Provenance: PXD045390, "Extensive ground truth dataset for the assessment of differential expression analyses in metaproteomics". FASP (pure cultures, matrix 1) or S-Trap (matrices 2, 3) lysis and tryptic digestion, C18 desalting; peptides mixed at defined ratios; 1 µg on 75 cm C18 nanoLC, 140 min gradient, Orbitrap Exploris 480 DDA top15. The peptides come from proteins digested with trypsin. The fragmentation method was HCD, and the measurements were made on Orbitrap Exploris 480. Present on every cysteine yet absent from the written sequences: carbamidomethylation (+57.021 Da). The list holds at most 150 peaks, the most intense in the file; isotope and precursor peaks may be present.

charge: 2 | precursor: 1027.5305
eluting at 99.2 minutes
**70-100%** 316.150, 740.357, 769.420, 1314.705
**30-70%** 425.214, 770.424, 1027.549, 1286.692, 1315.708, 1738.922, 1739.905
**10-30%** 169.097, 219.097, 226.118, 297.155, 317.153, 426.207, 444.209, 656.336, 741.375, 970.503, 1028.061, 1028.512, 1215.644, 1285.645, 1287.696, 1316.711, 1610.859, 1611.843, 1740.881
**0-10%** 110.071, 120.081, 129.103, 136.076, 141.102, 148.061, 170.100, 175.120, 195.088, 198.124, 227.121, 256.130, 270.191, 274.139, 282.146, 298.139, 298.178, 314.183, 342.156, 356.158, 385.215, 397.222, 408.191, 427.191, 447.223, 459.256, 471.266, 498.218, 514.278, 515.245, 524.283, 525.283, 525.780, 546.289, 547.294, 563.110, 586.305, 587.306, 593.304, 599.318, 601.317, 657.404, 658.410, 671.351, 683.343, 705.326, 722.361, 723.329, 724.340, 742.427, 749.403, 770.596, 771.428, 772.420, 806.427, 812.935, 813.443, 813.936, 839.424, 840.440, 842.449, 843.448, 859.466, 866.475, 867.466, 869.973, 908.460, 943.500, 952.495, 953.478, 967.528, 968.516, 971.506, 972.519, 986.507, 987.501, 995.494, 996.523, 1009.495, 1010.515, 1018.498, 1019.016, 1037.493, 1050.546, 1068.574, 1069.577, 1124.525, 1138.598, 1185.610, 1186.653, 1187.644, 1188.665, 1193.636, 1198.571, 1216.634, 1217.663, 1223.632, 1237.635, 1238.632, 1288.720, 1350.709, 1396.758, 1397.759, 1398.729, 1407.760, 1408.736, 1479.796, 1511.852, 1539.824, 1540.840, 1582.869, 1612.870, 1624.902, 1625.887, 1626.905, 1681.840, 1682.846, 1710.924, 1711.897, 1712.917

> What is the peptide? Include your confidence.
LRDEAAIPTTFVPQAQPAE (99%)

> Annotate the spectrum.
b7+ (769.420); b12+ (1314.705); y3+ (316.150); y7+ (740.357); b12+ isotope (1315.708); int(PQAQ) (425.214); b16+ (1738.922); b7+ isotope (770.424); int(PA) (169.097); y12+ (1285.645); int(PQ) (226.118); y4-H2O+ (426.207); b11+ (1215.644); b12+ 2nd isotope (1316.711); b6+ (656.336); int(PQA) (297.155); y2+ (219.097); y4+ (444.209); y3+ isotope (317.153); b15+ (1610.859); y8+ (839.424); b10+ (1068.574); a16+ (1710.924); b14+ (1539.824); y7-NH3+ (723.329); int(PA-CO) (141.102); int(PTTFV) (546.289); b7+ 2nd isotope (771.428); int(PQAQPA) (593.304); a11+ (1187.644); b14+ isotope (1540.840); b9+ (967.528); y5+ (515.245); y13+ (1398.729); int(PTTF) (447.223); a15+ (1582.869); y4-NH3+ (427.191); int(PTTFV) isotope (547.294); immonium F (120.081); b10+ isotope (1069.577); y1+ (148.061); y5-NH3+ (498.218); precursor-NH3++ (1019.016); b16++ (869.973); b2+ (270.191); int(PQ) isotope (227.121); b8+ (866.475); y3-H2O+ (298.139); b11-H2O++ (599.318); b3+ (385.215); y9+ (986.507); int(PQ-CO) (198.124); b10-H2O++ (525.780); y7-H2O+ (722.361); int(PA) isotope (170.100); b10-H2O+ (1050.546)

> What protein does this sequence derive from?
cytochrome-c oxidase (fixN1, Q1M7V0, Rhizobium johnstonii), residues 522 to 540 (shared; other genes: 5).

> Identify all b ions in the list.
b2, b3, b6, b7, b8, b9, b10, b11, b12, b14, b15 and b16.